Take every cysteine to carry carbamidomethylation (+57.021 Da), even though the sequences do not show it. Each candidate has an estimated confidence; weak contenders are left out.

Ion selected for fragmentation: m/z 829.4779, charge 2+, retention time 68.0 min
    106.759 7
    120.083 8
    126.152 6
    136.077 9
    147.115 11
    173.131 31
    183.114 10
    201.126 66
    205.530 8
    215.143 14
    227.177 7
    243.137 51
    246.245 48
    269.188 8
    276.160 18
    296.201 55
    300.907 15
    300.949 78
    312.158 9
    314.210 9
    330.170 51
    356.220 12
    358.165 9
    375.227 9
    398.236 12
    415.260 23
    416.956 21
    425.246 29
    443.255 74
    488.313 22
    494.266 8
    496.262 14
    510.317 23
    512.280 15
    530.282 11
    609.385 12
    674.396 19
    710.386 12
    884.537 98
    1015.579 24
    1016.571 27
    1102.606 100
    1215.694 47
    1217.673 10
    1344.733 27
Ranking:
1) LSLEISMPLWLVEK - 0.99
Molecular formula: C78H128N16O21S
Precursor mass error: +15.2 ppm
Explained intensity: 72%
Bond coverage: 11 of 13
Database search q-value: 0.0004
From protein: 16S rRNA (cytosine(967)-C(5))-methyltransferase (rsmB, A0AAW9JV06)
Residues: 159-172
Organism: Carnobacterium maltaromaticum
Measured neutral mass: 1656.941 Da
Peaks accounted for: y1 (147.115) | a2 (173.131) | b2-H2O (183.114) | b2 (201.126) | internal LE-CO (215.143) | internal LE (243.137) | y2 (276.160) | b3-H2O (296.201) | internal SLE-H2O (312.158) | b3 (314.210) | internal SLE (330.170) | internal LEI (356.220) | y3 (375.227) | a4 (415.260) | b4-H2O (425.246) | b4 (443.255) | y4 (488.313) | internal PLWL (510.317) | internal PLWLV (609.385) | y5 (674.396) | y7 (884.537) | y8 (1015.579) | y9 (1102.606) | y10 (1215.694) | y11 (1344.733)

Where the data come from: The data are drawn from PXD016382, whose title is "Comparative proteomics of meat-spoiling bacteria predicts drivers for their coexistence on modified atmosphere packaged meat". Sample conditions: material: bacterial cells; medium: meat simulation medium; time: exponential growth phase. Protein cleavage by trypsin. Spectra from Q Exactive HF-X, fragmentation method HCD.